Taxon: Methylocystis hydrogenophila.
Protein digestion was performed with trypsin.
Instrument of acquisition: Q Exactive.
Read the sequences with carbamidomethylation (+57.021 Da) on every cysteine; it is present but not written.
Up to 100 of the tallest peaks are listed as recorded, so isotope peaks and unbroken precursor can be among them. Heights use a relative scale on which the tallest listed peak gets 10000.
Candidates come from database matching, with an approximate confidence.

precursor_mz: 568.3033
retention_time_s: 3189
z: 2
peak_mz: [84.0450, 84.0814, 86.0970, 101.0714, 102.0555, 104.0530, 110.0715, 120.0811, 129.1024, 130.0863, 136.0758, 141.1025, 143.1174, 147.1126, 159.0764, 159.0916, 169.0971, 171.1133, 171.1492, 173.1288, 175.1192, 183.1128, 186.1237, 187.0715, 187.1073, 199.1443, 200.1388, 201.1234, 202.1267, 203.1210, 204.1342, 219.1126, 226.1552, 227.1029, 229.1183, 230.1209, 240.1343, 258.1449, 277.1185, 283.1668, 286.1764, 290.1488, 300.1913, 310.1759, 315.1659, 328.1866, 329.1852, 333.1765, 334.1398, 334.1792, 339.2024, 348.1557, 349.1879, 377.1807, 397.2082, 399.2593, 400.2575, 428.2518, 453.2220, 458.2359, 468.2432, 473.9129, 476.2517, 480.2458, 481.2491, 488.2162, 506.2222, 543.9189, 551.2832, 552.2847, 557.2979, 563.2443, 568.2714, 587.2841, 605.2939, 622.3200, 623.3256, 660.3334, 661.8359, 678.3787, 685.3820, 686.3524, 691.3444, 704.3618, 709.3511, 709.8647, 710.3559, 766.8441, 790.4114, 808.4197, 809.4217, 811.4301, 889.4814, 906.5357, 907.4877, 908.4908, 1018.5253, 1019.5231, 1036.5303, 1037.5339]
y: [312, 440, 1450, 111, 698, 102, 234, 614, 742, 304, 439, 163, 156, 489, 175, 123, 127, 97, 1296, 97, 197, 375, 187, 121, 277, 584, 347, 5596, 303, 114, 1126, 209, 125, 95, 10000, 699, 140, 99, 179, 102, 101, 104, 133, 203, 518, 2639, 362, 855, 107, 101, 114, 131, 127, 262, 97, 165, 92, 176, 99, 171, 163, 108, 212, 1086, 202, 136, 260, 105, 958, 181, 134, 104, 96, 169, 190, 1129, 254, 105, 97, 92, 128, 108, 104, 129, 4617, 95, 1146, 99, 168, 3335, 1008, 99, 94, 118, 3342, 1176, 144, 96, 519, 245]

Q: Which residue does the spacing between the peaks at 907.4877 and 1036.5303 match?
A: Measured gap 129.0426 versus residue mass 129.0426: a match to glutamate (E).

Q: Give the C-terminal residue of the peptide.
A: K = lysine.

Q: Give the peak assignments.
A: 84.0450 E-H2O immonium; 84.0814 K-NH3 immonium; 102.0555 E immonium; 120.0811 F immonium; 129.1024 y1-H2O; 130.0863 y1-NH3; 147.1126 y1; 159.0764 internal-SA; 171.1492 internal-VV-CO; 186.1237 y2-H2O; 187.0715 internal-EG; 187.1073 y2-NH3; 199.1443 internal-VV; 201.1234 a2; 202.1267 a2+i; 204.1342 y2; 219.1126 internal-AF; 229.1183 b2; 230.1209 b2+i; 240.1343 internal-VSA-H2O; 258.1449 internal-VSA; 277.1185 internal-FE; 286.1764 internal-VVS; 290.1488 internal-AAF; 300.1913 a3; 310.1759 b3-H2O; 315.1659 y3-H2O; 328.1866 b3; 333.1765 y3; 334.1398 internal-FEG; 334.1792 y3+i; 348.1557 internal-AFE; 377.1807 internal-SAAF; 480.2458 y4; 481.2491 y4+i; 551.2832 y5; 552.2847 y5+i; 605.2939 y6-NH3; 622.3200 y6; 623.3256 y6+i; 691.3444 y7-H2O; 709.3511 y7; 710.3559 y7+i; 790.4114 y8-H2O; 808.4197 y8; 809.4217 y8+i; 889.4814 y9-H2O; 907.4877 y9; 908.4908 y9+i; 1018.5253 y10-H2O; 1019.5231 y10-H2O+i; 1036.5303 y10; 1037.5339 y10+i

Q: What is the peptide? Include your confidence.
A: VEVVSAAFEGK
Est. probability: 0.99

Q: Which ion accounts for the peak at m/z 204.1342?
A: The peak at m/z 204.1342 belongs to y2, i.e. the last 2 residues (GK), charge 1+.

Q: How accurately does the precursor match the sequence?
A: The error is 0.0 ppm, given a calculated m/z of 568.3033.

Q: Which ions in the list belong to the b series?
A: b2 and b3.

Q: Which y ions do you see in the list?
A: y1, y2, y3, y4, y5, y6, y7, y8, y9 and y10.